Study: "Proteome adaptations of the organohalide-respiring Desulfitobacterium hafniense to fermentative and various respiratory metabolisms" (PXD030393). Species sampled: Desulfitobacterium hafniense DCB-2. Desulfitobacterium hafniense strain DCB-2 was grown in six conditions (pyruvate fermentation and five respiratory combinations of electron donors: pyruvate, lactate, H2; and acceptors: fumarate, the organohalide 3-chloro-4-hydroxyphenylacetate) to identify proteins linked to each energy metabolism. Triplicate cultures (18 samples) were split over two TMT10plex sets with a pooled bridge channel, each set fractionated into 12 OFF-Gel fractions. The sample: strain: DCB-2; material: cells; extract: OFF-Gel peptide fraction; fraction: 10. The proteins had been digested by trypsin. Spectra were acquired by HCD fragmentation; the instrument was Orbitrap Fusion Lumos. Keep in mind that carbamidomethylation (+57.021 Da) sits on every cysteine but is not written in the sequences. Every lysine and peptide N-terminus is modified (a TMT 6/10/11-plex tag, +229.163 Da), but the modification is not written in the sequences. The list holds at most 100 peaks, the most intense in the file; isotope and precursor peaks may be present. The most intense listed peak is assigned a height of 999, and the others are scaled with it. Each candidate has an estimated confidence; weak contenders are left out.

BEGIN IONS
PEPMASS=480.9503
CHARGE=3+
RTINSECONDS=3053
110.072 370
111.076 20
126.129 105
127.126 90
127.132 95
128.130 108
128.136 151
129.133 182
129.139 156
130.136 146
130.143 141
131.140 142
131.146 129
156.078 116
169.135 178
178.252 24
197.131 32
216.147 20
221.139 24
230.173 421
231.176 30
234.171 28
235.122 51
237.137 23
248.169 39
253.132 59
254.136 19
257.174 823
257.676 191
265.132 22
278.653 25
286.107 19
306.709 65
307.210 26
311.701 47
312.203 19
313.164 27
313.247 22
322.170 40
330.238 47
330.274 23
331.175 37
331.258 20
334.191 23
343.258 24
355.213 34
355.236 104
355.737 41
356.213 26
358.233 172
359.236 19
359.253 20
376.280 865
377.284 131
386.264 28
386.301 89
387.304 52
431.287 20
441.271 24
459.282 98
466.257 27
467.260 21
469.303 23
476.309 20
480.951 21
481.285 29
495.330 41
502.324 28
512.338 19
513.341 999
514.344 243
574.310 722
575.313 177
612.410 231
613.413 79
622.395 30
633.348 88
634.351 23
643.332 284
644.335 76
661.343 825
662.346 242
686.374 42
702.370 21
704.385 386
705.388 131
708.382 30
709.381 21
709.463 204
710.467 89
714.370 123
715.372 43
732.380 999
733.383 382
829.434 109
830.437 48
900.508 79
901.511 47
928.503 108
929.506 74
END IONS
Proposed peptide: QTDSAPVHK
Reliability: near certain
Alternative assignments: none
Theoretical neutral mass: 1439.8138 Da; Protein match: ATP-dependent zinc metalloprotease FtsH (ftsH, B8G231); Residues: 442-450; Organism: Desulfitobacterium hafniense; Observed mass: 1439.829 Da; Residues the ladder does not order: none
Peak labels: y1 = 376.280, y2 = 513.341, y2^2 = 257.174, y3 = 612.410, y3^2 = 306.709, y4 = 709.463, y4^2 = 355.236, b1 = 358.233, b2 = 459.282, b3 = 574.310, b4 = 661.343, b5 = 732.380, b6 = 829.434, b7 = 928.503, y1-NH3 = 359.253, y2-H2O = 495.330, b2-H2O = 441.271, b4-H2O = 643.332, b5-H2O = 714.370, a1 = 330.238, a2 = 431.287, a4 = 633.348, a5 = 704.385, a7 = 900.508, p^3 = 480.951, internal-PV-CO = 169.135, internal-PV = 197.131, internal-VH = 237.137, internal-PVH = 334.191, imm H = 110.072, cleaved tag = 230.173, tag reporter = 126.129, tag reporter = 127.126, tag reporter = 127.132, tag reporter = 128.130, tag reporter = 128.136, tag reporter = 129.133, tag reporter = 129.139, tag reporter = 130.136, tag reporter = 130.143, tag reporter = 131.140, tag reporter = 131.146, imm H 13C = 111.076, cleaved tag 13C = 231.176, y2^2 13C = 257.676, y3^2 13C = 307.210, y4^2 13C = 355.737, b1 13C = 359.236, y1 13C = 377.284, p^3 13C = 481.285, y2 13C = 514.344, b3 13C = 575.313, y3 13C = 613.413, a4 13C = 634.351, b4-H2O 13C = 644.335, b4 13C = 662.346, a5 13C = 705.388, y4 13C = 710.467, b5-H2O 13C = 715.372, b5 13C = 733.383, b6 13C = 830.437, a7 13C = 901.511, b7 13C = 929.506